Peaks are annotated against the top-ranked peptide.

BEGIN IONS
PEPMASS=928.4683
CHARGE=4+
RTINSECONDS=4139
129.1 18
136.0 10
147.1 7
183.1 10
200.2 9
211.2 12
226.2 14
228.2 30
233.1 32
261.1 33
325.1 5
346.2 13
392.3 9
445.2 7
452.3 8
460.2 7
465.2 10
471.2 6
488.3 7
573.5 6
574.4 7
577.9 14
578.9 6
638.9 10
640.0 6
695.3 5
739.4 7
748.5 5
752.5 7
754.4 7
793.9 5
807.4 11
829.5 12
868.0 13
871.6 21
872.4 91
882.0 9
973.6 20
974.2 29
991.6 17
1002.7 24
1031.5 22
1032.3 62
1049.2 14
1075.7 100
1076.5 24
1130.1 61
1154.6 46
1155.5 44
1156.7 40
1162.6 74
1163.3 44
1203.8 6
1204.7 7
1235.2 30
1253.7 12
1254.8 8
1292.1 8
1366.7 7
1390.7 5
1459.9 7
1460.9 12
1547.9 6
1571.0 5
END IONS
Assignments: y1 +K 147.1; y3 +AQ 346.2; y4 +V 445.2; y5 +E 574.4; y8^2 +PEE 465.2; y10 +PK 1154.6; y10^2 577.9; y11 +V 1253.7; y12 +I 1366.7; y17^2 991.6; y25^2 1459.9; y25^3 973.6; y26^3 +S 1002.7; y27^3 +S 1031.5; b2 +IN 228.2; b3 +P 325.1; b4 +Y 488.3; b13^2 752.5; y1-H2O 129.1; b2-NH3 211.2; b4-NH3 471.2; b8-H2O 872.4; a2 200.2; a4 460.2; imm. Y 136.0; y11+i 1254.8
Peptide candidates:
1. INPYMSSPCHIEMILTEKEQIVPKPEEEVAQK (confidence 0.99)
Monoisotopic mass: 3709.8405 Da | Precursor mass error: +1.0 ppm | Explained intensity: 35% | Bonds covered: 16 of 31 | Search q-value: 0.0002 | Measured neutral mass: 3709.844 Da | Stretches of unproven order: I1-N2, P8-M13, T16-Q20, P23-K24, P25-E27, A30-Q31

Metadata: The biological source of the sample is Xenopus laevis. The sample: material: egg extract; extract: biotinylated H3.3 N-terminal tail peptide pull-down, streptavidin beads. The enzyme used for digestion was trypsin. Instrument: Orbitrap Fusion; fragmentation: HCD. Expect fragment mass errors of up to 0.5 m/z.